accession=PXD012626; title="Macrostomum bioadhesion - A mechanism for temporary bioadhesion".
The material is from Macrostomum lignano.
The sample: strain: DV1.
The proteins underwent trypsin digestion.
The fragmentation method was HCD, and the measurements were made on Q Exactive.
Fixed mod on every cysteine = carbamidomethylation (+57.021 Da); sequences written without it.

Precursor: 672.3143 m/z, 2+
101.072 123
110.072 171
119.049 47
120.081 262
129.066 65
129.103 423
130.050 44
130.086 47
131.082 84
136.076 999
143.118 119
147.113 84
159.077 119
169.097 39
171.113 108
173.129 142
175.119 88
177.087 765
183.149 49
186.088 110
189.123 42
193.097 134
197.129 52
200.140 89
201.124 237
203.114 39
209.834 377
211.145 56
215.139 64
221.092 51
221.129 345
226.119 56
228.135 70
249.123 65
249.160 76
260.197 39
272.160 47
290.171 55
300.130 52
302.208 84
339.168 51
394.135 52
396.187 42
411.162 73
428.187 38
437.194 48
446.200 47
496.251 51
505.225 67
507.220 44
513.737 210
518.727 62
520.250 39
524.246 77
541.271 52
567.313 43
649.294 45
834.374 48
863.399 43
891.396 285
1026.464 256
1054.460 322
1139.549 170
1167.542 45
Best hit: TFDREGQGYISA (confident)
Molecular formula: C58H86N16O21 | Precursor error: -1.0 ppm | Explained intensity: 60% | Backbone bonds with an ion: 7 of 11 | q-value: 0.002
Peak labels: 177.09 (y2+ +SA); 290.17 (y3+ +I); 249.12 (b2+ +TF); 520.25 (b4+ +DR); 649.29 (b5+ +E); 834.37 (b7+ +GQ); 891.40 (b8+ +G); 446.20 (b8++); 1054.46 (b9+ +Y); 1167.54 (b10+ +I); 159.08 (y2-H2O+); 272.16 (y3-H2O+); 437.19 (b8-H2O++); 518.73 (b9-H2O++); 221.13 (a2+); 863.40 (a8+); 1026.46 (a9+); 1139.55 (a10+); 173.13 (int. IS-CO); 186.09 (int. GQ); 193.10 (int. GY-CO); 201.12 (int. IS); 221.09 (int. GY); 101.07 (immonium Q); 120.08 (immonium F); 136.08 (immonium Y)